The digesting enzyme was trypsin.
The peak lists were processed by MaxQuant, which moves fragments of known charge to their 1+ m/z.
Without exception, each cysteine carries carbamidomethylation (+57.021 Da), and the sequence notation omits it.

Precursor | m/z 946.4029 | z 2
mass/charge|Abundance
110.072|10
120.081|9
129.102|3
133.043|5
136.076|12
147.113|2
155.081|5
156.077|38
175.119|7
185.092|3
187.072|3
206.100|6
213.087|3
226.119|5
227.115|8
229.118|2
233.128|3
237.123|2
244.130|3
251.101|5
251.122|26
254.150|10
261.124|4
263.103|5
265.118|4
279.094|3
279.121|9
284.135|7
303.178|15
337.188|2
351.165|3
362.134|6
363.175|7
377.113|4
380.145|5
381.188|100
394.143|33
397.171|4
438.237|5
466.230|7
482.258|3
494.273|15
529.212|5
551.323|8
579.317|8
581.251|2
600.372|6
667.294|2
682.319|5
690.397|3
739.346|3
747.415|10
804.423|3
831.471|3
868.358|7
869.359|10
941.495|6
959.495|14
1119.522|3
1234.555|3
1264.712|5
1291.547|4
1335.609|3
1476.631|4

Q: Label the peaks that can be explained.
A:
y1+ +H	156.077
y2+ +A	227.115
y3+ +G	284.135
y4+ +P	381.188
y5+ +L	494.273
y7+ +PV	690.397
y8+ +G	747.415
y10+ +PD	959.495
y11+ +C	1119.522
y12+ +D	1234.555
y13+ +T	1335.609
b3+ +MFD	394.143
y4-H2O+	363.175
a2+	251.122
int GP	155.081
int PD-CO	185.092
int PD	213.087
int PGA	226.119
int YT-CO	237.123
int GPV	254.150
int FD	263.103
int YT	265.118
int DYT-H2O	362.134
int TDC	377.113
int DYT	380.145
int PDGPV	466.230
int PDGPVL	579.317
imm H	110.072
imm F	120.081
imm C(cam)	133.043
imm Y	136.076

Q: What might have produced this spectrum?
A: MFDYTDCPDGPVLPGAH
ID confidence: confident
Lower-ranked matches: none

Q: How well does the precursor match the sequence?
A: The expected m/z is 946.4031, making the error -0.2 ppm.

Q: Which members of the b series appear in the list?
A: b3.

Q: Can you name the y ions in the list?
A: y1, y2, y3, y4, y5, y7, y8, y10, y11, y12 and y13.

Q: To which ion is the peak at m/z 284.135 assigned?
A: Peak m/z 284.135 -> y3+: the last 3 residues (GAH), charge 1+.